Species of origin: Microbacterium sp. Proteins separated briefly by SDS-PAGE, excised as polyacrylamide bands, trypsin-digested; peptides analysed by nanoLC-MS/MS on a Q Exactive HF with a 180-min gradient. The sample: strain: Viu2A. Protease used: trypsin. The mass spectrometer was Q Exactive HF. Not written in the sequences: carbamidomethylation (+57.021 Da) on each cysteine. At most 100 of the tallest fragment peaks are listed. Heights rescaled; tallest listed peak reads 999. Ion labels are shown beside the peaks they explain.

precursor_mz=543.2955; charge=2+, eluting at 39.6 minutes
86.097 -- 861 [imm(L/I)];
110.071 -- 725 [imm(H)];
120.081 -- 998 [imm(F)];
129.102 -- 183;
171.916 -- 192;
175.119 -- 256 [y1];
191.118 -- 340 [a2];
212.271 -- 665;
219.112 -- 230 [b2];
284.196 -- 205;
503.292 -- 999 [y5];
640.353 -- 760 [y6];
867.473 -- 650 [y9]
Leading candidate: FAGGLHSIAGR, 0.90
Modifications: none; Chemical formula: C48H76N16O13; Matched intensity: 82%; Bond coverage: 4 of 10